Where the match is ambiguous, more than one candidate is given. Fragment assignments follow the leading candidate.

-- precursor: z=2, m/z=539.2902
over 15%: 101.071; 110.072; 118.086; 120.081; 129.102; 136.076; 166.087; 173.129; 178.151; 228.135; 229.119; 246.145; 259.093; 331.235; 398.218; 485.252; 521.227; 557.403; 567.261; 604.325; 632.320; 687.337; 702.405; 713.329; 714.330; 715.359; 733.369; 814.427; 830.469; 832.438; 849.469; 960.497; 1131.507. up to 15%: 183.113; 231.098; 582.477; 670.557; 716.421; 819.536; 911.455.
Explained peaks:
118.086,y1
246.145,y2
485.252,b4
632.320,b5
733.369,b6
832.438,b7
960.497,b8
228.135,y2-H2O
229.119,y2-NH3
183.113,b2-H2O
715.359,b6-H2O
814.427,b7-H2O
173.129,a2
604.325,a5
398.218,internal IFH
101.071,immonium Q
110.072,immonium H
120.081,immonium F
Best candidate: SIFHFTVQV
P(correct): 99%
Mods: none | Elemental formula: C52H76N12O13 | Precursor mass error: +0.3 ppm | Backbone bonds with an ion: 5 of 8 | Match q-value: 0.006 | Protein's organism: Homo sapiens | Observed mass: 1076.566 Da

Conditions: The sample was obtained from Homo sapiens. Experimental condition: strain: HCT116; material: colon cancer cells. Was there a digestion step? No, the peptides were measured without protease treatment. The measurements were made on Orbitrap Fusion Lumos.